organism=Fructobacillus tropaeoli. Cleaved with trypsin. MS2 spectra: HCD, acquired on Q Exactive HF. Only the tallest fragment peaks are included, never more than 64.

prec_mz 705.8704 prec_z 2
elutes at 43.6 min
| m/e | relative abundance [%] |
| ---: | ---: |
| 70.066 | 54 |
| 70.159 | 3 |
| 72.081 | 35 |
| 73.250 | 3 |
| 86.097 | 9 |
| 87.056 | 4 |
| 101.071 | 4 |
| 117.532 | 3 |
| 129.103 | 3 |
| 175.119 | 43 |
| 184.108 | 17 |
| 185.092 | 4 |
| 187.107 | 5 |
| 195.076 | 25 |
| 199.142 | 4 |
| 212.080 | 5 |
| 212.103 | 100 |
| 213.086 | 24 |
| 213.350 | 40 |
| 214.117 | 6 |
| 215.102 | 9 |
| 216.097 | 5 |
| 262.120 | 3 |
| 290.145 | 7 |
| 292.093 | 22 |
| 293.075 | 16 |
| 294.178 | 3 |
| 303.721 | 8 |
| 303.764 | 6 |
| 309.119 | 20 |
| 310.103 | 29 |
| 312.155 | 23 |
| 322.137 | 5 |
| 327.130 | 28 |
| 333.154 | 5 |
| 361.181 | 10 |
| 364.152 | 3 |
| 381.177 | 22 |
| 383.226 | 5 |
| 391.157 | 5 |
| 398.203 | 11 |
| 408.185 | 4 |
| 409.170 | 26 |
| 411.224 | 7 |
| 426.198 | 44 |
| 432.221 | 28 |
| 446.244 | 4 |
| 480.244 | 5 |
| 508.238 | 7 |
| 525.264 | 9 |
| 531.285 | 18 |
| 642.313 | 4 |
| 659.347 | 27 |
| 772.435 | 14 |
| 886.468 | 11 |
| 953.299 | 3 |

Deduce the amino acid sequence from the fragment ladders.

The precursor has m/z 705.8704 and charge 2+, which gives a neutral mass of 1409.726 Da.

The y series is read from the C-terminus and starts from water plus a proton (19.018):
y1 175.119: +156.101 = R
y2 290.145: +115.026 = D
y3 361.181: +71.036 = A
y4 432.221: +71.040 = A
y5 531.285: +99.064 = V
y6 659.347: +128.062 = Q
y7 772.435: +113.088 = L/I
y8 886.468: +114.033 = N
Between the last y ion and the whole peptide (MH+): 524.27 = a stretch that the mass alone does not identify

b ladder, starting at 1.007 for a proton, read from the N-terminus:
b2 212.103: +211.096 = a gap consistent with N + P
b3 327.130: +115.027 = D
b4 426.198: +99.068 = V
b5 525.264: +99.066 = V

What the steps support is {211.096}DVVNLQVAADR; they leave the rest open. L = Leu or Ile.

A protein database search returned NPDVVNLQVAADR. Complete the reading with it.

Gap 211.096 -> NP (211.096)
The peptide's calculated mass is 1409.726 Da.

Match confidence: secure
Interpreted peaks:
- 175.119: y1
- 290.145: y2
- 361.181: y3
- 432.221: y4
- 531.285: y5
- 659.347: y6
- 772.435: y7
- 886.468: y8
- 212.103: b2
- 327.130: b3
- 426.198: b4
- 525.264: b5
- 642.313: y6-NH3
- 195.076: b2-NH3
- 309.119: b3-H2O
- 310.103: b3-NH3
- 408.185: b4-H2O
- 409.170: b4-NH3
- 508.238: b5-NH3
- 87.056: a1
- 184.108: a2
- 398.203: a4
- 185.092: PD-CO internal
- 187.107: DV-CO internal
- 199.142: VV internal
- 213.086: PD internal
- 214.117: VN internal
- 215.102: DV internal
- 312.155: PDV internal
- 411.224: PDVV internal
- 70.066: immonium P
- 72.081: immonium V
- 86.097: immonium L/I
- 101.071: immonium Q